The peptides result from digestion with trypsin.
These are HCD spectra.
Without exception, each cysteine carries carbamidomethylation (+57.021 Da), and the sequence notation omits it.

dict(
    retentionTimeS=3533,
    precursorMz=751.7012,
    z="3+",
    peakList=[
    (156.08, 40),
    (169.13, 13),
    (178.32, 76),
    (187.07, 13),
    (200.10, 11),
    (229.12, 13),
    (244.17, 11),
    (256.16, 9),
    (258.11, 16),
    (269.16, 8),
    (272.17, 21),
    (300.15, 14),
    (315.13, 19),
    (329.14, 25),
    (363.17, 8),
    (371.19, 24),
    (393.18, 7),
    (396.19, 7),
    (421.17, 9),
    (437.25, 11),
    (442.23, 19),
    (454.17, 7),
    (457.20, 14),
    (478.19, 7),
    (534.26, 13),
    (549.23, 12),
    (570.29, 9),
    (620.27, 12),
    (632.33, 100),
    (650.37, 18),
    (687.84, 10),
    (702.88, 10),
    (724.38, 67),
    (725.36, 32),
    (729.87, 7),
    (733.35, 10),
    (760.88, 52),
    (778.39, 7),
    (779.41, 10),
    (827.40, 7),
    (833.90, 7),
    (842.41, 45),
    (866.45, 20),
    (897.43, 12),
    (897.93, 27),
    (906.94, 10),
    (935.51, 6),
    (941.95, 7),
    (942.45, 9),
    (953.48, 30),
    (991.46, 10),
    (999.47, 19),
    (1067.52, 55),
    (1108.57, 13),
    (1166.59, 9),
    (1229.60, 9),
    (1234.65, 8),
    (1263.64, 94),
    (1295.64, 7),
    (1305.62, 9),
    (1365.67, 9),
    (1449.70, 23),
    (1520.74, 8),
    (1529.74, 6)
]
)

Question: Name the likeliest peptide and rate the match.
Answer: AAIDAQYAGEPVNSSEGRPALH
Estimated confidence: confident

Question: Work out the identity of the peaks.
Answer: y1+ = 156.08, DA internal = 187.07, AQ internal = 200.10, ID internal = 229.12, b3+ = 256.16, AGE internal = 258.11, y2+ = 269.16, AID internal = 300.15, DAQ internal = 315.13, AQY internal = 363.17, b4+ = 371.19, YAGE internal = 421.17, y4+ = 437.25, b5+ = 442.23, DAQY internal = 478.19, y10++ = 534.26, b6+ = 570.29, y12++ = 632.33, y6+ = 650.37, y13-H2O++ = 687.84, y14++ = 725.36, b7+ = 733.35, y15++ = 760.88, y7+ = 779.41, y16-NH3++ = 833.90, y16++ = 842.41, y8+ = 866.45, y17-H2O++ = 897.43, y17-NH3++ = 897.93, y18++ = 941.95, y18++ isotope = 942.45, y9+ = 953.48, y19++ = 999.47, y10+ = 1067.52, y11+ = 1166.59, y12+ = 1263.64, y14+ = 1449.70, y15+ = 1520.74